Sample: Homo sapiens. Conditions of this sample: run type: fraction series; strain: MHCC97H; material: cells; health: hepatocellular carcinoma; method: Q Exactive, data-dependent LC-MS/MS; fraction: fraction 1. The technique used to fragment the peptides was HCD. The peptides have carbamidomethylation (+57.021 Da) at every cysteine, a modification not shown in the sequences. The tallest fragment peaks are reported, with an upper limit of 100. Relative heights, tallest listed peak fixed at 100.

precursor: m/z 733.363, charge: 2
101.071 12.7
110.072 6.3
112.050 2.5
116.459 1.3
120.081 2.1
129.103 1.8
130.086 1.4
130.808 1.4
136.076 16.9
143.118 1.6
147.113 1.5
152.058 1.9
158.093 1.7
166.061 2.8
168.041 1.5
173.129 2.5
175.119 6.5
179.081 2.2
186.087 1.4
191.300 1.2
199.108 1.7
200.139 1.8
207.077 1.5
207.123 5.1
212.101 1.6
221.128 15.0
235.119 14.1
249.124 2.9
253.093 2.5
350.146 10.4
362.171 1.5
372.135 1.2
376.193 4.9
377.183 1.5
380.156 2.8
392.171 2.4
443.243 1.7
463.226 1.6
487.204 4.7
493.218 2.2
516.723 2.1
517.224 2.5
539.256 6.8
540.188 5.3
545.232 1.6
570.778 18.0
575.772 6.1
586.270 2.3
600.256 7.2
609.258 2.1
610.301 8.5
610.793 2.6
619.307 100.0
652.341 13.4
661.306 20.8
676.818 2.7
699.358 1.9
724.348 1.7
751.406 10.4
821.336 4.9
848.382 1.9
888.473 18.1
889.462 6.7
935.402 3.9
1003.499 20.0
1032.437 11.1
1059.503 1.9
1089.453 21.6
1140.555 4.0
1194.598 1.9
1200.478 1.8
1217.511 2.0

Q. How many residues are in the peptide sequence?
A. Peptide length = 12 residues.

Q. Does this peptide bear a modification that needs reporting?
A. Yes, this peptide has deamidation on N5.

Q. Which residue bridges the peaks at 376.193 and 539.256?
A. Gap 163.063: tyrosine (Y), residue mass 163.063.

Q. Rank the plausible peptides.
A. LDPHN[+0.9840]HVLYSNR
Conf.: 99%

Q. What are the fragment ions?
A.
619.307  y10 2+
1003.499  y8
888.473  y7
570.778  y9 2+
136.076  imm(Y)
235.119  PH internal
652.341  y5
751.406  y6
350.146  DPH internal
610.301  y10-H2O 2+
539.256  y4
175.119  y1
110.072  imm(H)
207.123  PH-CO internal
376.193  y3
487.204  PHN[+0.9840]H internal
1140.555  y9
676.818  y11 2+
610.793  y10-NH3 2+
253.093  HN[+0.9840] internal
586.270  PHN[+0.9840]HV internal
699.358  PHN[+0.9840]HVL internal
158.093  y1-NH3
724.348  precursor-H2O 2+
463.226  b4

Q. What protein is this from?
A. Stress-induced-phosphoprotein 1 (STIP1, P31948), residues 33 to 44.